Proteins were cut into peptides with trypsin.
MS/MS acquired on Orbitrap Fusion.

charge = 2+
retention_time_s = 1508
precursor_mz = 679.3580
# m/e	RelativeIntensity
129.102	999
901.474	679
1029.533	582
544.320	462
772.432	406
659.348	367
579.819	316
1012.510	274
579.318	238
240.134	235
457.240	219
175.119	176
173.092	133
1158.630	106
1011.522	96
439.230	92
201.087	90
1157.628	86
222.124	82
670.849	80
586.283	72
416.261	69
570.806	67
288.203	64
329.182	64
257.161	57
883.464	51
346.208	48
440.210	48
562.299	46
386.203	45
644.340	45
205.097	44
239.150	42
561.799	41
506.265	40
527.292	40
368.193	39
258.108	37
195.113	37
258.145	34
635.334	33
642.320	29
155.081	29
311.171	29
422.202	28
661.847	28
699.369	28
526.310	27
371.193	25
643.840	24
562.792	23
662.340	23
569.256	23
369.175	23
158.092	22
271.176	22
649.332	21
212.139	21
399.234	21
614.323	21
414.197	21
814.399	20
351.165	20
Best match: AEKQEIDQQLR
Posterior probability: 0.99
Not ruled out: none
Molecular formula: C56H96N18O21
Calculated mass: 1356.6997 Da
Precursor error: +1.3 ppm
Cleavages seen: 10 of 10
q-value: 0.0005
Measured neutral mass: 1356.701 Da
Order taken from the database: none
Fragment matches: y1-NH3+ at 158.092 | a2+ at 173.092 | y1+ at 175.119 | b2+ at 201.087 | internal EK-H2O at 240.134 | internal KQ at 257.161 | internal QE at 258.108 | internal EK at 258.145 | y2-NH3+ at 271.176 | y2+ at 288.203 | b3-H2O+ at 311.171 | b3+ at 329.182 | internal EKQ-H2O at 368.193 | internal QEI at 371.193 | internal EKQ at 386.203 | y3-NH3+ at 399.234 | y3+ at 416.261 | b4-H2O+ at 439.230 | b4-NH3+ at 440.210 | b4+ at 457.240 | y8-H2O++ at 506.265 | y4-H2O+ at 526.310 | y4-NH3+ at 527.292 | y4+ at 544.320 | b5-NH3+ at 569.256 | y9-NH3++ at 570.806 | y9++ at 579.318 | y9++ isotope at 579.819 | b5+ at 586.283 | y5-NH3+ at 642.320 | y10++ at 643.840 | y5+ at 659.348 | parent-NH3++ at 670.849 | b6+ at 699.369 | y6+ at 772.432 | b7+ at 814.399 | y7-H2O+ at 883.464 | y7+ at 901.474 | y8-H2O+ at 1011.522 | y8-NH3+ at 1012.510 | y8+ at 1029.533 | y9+ at 1157.628 | y9+ isotope at 1158.630